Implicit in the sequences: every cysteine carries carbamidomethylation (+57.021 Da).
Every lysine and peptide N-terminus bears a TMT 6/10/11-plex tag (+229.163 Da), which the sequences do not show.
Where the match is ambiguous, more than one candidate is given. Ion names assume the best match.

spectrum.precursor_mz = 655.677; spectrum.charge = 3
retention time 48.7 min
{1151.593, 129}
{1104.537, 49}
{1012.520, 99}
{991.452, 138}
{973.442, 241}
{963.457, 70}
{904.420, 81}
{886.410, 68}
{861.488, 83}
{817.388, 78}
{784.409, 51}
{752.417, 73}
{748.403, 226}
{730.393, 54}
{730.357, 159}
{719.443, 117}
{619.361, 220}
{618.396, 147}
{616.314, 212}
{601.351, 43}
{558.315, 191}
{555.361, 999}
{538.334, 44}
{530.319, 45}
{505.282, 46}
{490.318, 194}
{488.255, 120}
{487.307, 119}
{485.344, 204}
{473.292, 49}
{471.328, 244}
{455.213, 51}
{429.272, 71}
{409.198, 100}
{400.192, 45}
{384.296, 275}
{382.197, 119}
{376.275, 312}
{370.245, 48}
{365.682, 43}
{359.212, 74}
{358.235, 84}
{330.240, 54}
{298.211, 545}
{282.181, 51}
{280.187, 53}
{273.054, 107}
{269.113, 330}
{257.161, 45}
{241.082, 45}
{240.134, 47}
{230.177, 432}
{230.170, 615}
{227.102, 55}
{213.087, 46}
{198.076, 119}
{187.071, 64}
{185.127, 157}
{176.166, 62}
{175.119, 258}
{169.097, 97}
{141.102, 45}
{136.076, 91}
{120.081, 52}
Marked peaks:
intact tag: 230.170
b1: 359.212
y1: 376.275
y2-NH3: 473.292
b2: 488.255
y2: 490.318
y3-H2O: 601.351
b3: 616.314
y3: 619.361
b4: 730.357
y4-H2O: 730.393
y4: 748.403
b5: 817.388
y5: 861.488
b6-H2O: 886.410
b6: 904.420
a7: 963.457
b7-H2O: 973.442
b7: 991.452
b8: 1104.537
Best hit: EEQNSSSLLEENK
Probability correct: 0.99
Modified residues: only the fixed ones; Backbone bonds with an ion: 12 of 12; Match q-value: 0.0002; From protein: AT-rich interactive domain-containing protein 4B (ARID4B, Q4LE39); Location: 752-764; Organism: Homo sapiens; Neutral mass: 1964.009 Da; Order taken from the database: none

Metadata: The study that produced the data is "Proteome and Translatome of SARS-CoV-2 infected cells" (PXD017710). The specimen is from Homo sapiens. Recorded for this sample: run type: fraction series; material: cells; fraction: 1. Cleaved with trypsin. Acquisition details: instrument Q Exactive HF, fragmentation HCD.